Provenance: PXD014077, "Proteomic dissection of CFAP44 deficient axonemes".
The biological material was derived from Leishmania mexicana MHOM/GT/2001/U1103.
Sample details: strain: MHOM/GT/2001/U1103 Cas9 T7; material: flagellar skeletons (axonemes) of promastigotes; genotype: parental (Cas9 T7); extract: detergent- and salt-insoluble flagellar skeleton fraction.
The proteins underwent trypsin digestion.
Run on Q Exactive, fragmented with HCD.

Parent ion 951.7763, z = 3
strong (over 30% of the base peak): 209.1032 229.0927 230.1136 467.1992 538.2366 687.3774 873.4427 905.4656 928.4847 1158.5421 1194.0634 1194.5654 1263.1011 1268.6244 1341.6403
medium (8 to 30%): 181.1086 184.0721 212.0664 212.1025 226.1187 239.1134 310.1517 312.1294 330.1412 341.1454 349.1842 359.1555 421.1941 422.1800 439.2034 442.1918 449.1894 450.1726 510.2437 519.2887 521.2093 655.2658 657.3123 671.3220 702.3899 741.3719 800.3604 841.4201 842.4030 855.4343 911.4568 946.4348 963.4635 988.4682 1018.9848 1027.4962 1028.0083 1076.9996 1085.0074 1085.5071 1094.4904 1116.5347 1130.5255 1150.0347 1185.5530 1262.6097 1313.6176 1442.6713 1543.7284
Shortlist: {"NNTHAFDEDTLNGRPNEPENTSRPK": 0.90}
Modifications: none | Chemical formula: C117H181N39O45 | Mass error: -0.1 ppm | Cleavages seen: 11 of 24 | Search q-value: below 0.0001 | Protein match: Uncharacterized protein (LMXM_32_2440, E9B483) | Protein positions: 37-61 | Organism: Leishmania mexicana
Peak annotations: 212.0664 is b2-NH3 | 229.0927 is b2 | 310.1517 is int THA | 312.1294 is b3-H2O | 330.1412 is b3 | 341.1454 is int PNE | 439.2034 is a4 | 442.1918 is int PENT | 449.1894 is b4-H2O | 450.1726 is b4-NH3 | 467.1992 is b4 | 510.2437 is a5 | 521.2093 is b5-NH3 | 538.2366 is b5 | 702.3899 is y6 | 741.3719 is y13^2+ | 905.4656 is y16^2+ | 911.4568 is y8-NH3 | 928.4847 is y8 | 1018.9848 is y18-NH3^2+ | 1027.4962 is y18^2+ | 1085.0074 is y19^2+ | 1085.5071 is y19^2+ isotope | 1150.0347 is y20-NH3^2+ | 1158.5421 is y20^2+ | 1185.5530 is y21-NH3^2+ | 1194.0634 is y21^2+ | 1194.5654 is y21^2+ isotope | 1268.6244 is y11